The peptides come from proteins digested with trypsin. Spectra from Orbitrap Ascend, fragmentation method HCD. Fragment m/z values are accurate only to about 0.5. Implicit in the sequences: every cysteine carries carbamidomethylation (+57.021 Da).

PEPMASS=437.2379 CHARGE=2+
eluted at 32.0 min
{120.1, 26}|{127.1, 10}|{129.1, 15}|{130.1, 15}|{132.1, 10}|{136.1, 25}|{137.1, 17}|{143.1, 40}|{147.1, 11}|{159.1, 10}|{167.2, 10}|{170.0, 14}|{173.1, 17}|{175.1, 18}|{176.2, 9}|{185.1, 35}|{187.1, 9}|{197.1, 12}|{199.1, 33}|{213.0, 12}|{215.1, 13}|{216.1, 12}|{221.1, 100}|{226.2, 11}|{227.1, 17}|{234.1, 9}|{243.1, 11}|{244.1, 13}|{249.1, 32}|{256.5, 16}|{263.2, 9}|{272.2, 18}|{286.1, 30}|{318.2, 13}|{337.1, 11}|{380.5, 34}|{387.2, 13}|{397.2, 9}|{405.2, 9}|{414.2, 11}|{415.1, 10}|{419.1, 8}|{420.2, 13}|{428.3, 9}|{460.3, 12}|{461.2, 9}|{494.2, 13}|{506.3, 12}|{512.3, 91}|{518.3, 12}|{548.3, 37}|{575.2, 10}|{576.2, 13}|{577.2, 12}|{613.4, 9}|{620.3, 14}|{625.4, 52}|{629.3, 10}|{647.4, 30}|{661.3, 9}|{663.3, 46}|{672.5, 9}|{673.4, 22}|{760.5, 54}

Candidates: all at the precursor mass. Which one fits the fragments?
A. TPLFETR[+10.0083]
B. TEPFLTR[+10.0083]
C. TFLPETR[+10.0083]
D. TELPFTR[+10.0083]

Candidate C.

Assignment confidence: almost certain
Peak identities:
221.1,a2
512.3,y4
625.4,y5
185.1,y1
249.1,b2
286.1,y2
120.1,imm. F
167.2,y1-H2O
428.3,parent-H2O^2
397.2,y3-H2O